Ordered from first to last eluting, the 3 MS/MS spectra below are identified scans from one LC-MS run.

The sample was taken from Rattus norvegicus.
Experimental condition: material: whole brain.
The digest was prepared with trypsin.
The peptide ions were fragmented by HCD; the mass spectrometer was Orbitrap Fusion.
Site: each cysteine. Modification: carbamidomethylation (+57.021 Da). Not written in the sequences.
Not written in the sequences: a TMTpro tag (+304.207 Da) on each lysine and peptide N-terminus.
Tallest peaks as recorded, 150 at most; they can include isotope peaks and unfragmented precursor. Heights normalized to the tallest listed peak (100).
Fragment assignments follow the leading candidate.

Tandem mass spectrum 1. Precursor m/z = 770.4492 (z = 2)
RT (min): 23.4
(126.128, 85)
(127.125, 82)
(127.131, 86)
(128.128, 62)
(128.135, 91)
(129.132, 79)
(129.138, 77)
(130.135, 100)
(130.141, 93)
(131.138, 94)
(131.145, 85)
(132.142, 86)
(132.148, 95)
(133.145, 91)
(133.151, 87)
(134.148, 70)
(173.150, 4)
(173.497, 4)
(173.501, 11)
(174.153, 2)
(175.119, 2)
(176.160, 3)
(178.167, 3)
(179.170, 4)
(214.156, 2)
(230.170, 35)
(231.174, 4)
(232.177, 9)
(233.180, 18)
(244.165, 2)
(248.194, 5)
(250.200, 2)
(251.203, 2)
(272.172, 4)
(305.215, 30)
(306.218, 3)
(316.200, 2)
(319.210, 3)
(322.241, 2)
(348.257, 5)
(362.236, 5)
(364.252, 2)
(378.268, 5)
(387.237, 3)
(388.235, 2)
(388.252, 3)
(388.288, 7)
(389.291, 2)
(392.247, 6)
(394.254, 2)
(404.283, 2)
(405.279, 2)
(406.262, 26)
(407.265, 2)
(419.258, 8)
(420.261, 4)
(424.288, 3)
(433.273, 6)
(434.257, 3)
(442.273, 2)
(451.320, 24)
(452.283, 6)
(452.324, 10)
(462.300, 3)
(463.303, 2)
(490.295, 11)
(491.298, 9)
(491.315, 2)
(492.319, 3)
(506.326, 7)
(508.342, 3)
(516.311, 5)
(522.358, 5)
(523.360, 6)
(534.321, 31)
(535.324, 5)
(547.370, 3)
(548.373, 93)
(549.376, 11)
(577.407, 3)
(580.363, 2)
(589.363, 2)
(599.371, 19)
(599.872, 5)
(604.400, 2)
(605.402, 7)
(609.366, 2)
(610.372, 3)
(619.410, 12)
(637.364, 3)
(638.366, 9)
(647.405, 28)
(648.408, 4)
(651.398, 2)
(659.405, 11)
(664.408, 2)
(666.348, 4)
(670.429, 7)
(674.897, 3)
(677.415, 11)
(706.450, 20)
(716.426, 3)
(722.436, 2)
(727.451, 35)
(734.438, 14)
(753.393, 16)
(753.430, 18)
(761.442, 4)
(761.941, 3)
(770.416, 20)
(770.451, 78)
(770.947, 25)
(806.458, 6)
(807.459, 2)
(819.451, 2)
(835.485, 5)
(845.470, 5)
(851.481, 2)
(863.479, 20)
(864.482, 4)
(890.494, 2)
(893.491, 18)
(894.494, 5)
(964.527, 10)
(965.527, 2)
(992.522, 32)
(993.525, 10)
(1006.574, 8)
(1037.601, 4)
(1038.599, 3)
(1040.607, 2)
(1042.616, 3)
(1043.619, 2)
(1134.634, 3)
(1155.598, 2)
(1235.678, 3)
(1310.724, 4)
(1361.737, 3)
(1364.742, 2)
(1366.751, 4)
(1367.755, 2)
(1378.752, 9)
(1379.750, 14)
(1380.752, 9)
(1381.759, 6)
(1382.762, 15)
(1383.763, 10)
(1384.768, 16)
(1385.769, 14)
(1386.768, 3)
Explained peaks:
reporter ion 126.128
reporter ion 127.125
reporter ion 127.131
reporter ion 128.128
reporter ion 128.135
reporter ion 129.132
reporter ion 129.138
reporter ion 130.135
reporter ion 130.141
reporter ion 131.138
reporter ion 131.145
reporter ion 132.142
reporter ion 132.148
reporter ion 133.145
reporter ion 133.151
reporter ion 134.148
cleaved tag 305.215
cleaved tag isotope 306.218
a(1) 378.268
b(1) 406.262
b(1) isotope 407.265
y(1) 451.320
y(1) isotope 452.324
a(2) 506.326
b(2)-18 516.311
b(2) 534.321
b(2) isotope 535.324
y(2) 548.373
y(2) isotope 549.376
a(3) 619.410
b(3) 647.405
b(3) isotope 648.408
y(3)-18 659.405
y(3) 677.415
b(4)-18 716.426
b(4) 734.438
p-18(2+) 761.442
p-18(2+) isotope 761.941
p(2+) 770.451
p(2+) isotope 770.947
y(4) 806.458
y(4) isotope 807.459
a(5) 835.485
b(5)-18 845.470
b(5) 863.479
b(5) isotope 864.482
y(5) 893.491
y(5) isotope 894.494
a(6) 964.527
a(6) isotope 965.527
b(6) 992.522
b(6) isotope 993.525
y(6) 1006.574
y(7) 1134.634
Top hit: TQISEEPK 99%
Modified residues: only the fixed ones
Precursor mass error: +2.4 ppm
Cleavages seen: 7 of 7
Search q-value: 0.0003

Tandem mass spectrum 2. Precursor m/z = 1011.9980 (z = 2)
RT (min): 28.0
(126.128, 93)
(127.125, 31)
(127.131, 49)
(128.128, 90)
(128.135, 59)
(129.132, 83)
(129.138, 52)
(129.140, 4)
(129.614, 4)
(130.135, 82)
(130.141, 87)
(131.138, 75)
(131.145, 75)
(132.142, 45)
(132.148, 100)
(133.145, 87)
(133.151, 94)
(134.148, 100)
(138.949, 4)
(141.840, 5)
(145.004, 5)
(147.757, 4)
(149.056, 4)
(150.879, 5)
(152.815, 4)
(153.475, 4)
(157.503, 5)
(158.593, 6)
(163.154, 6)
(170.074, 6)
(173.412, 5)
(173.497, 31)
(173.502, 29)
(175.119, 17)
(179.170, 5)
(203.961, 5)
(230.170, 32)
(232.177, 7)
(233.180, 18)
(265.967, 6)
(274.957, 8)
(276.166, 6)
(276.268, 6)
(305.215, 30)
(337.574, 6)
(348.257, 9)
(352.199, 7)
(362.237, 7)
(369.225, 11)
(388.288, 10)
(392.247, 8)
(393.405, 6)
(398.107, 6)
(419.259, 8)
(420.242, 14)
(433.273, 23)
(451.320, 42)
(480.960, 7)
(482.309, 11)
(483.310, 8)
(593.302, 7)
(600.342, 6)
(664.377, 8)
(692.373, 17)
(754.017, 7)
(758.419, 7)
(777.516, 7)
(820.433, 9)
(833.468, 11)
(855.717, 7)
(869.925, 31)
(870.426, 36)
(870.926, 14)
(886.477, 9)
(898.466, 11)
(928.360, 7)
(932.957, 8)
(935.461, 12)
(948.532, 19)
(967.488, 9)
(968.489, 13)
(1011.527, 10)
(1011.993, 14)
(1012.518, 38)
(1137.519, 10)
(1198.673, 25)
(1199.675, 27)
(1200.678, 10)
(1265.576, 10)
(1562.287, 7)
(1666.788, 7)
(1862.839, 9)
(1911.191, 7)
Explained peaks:
reporter ion 126.128
reporter ion 127.125
reporter ion 127.131
reporter ion 128.128
reporter ion 128.135
reporter ion 129.132
reporter ion 129.138
reporter ion 129.140
reporter ion 130.135
reporter ion 130.141
reporter ion 131.138
reporter ion 131.145
reporter ion 132.142
reporter ion 132.148
reporter ion 133.145
reporter ion 133.151
reporter ion 134.148
cleaved tag 305.215
b(1) 433.273
y(1) 451.320
b(2) 593.302
a(3) 664.377
b(3) 692.373
y(3) 758.419
b(4) 820.433
y(4) 886.477
b(5) 935.461
p(2+) 1011.993
b(7) 1137.519
b(8) 1265.576
Top hit: QCVQDSDQCFK 99%
Modified residues: only the fixed ones
Precursor mass error: +0.9 ppm
Cleavages seen: 8 of 10
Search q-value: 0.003

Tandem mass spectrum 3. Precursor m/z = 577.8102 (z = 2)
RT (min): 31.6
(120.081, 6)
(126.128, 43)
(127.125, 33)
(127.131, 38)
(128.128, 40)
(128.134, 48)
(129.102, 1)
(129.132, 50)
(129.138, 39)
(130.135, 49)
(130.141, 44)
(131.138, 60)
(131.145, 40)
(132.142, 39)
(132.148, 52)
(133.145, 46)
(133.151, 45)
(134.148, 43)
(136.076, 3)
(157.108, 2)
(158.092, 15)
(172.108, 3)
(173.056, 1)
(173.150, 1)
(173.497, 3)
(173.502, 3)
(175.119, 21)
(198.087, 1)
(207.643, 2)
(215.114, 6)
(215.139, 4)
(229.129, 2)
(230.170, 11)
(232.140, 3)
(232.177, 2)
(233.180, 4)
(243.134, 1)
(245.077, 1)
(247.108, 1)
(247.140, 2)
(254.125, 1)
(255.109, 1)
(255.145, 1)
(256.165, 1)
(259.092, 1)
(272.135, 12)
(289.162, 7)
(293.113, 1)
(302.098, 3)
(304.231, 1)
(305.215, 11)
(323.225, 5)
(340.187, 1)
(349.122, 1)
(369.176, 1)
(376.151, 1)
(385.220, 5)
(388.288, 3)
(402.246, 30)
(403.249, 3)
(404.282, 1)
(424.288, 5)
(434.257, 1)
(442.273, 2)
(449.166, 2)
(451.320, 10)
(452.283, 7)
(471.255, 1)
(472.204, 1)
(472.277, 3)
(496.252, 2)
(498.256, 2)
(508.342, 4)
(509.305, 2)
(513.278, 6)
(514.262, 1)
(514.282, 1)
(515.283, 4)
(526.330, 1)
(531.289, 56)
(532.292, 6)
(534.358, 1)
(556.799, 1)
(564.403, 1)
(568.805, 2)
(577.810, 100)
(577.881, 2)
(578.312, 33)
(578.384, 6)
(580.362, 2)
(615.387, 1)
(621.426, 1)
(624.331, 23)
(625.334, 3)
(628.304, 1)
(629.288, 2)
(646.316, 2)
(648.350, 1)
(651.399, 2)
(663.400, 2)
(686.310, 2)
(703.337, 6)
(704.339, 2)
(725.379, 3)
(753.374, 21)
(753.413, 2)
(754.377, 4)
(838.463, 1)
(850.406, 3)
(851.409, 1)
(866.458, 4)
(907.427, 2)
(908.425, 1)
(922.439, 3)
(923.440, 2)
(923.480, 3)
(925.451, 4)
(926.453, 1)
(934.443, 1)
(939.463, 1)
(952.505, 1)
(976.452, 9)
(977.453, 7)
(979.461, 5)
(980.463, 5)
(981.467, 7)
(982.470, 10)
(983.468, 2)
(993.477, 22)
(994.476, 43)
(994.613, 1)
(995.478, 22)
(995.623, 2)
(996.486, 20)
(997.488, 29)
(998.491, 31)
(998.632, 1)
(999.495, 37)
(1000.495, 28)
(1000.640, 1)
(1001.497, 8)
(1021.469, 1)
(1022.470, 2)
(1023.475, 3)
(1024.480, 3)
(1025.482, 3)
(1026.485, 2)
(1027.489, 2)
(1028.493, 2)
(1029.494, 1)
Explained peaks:
immonium F 120.081
reporter ion 126.128
reporter ion 127.125
reporter ion 127.131
reporter ion 128.128
reporter ion 128.134
reporter ion 129.132
reporter ion 129.138
reporter ion 130.135
reporter ion 130.141
reporter ion 131.138
reporter ion 131.145
reporter ion 132.142
reporter ion 132.148
reporter ion 133.145
reporter ion 133.151
reporter ion 134.148
y(1)-18 157.108
y(1)-17 158.092
internal-GD 173.056
y(1) 175.119
y(2)-17 215.114
internal-EL-28 215.139
y(2) 232.140
internal-EL 243.134
internal-DE 245.077
y(3)-17 272.135
y(3) 289.162
internal-GDE 302.098
cleaved tag 305.215
y(4)-17 385.220
y(4) 402.246
y(4) isotope 403.249
a(1) 424.288
b(1) 452.283
b(2) 509.305
y(5)-18 513.278
y(5)-17 514.262
y(5)-18 isotope 514.282
y(5) 531.289
y(5) isotope 532.292
p-18(2+) 568.805
p(2+) 577.810
p(2+) isotope 578.312
b(3) 624.331
b(3) isotope 625.334
y(6)-18 628.304
y(6)-17 629.288
y(6) 646.316
y(7)-17 686.310
y(7) 703.337
y(7) isotope 704.339
a(4) 725.379
b(4) 753.374
b(4) isotope 754.377
a(5) 838.463
b(5) 866.458
b(6) 923.480
Top hit: FGDELGGR 99%
Modified residues: only the fixed ones
Precursor mass error: +0.5 ppm
Cleavages seen: 7 of 7
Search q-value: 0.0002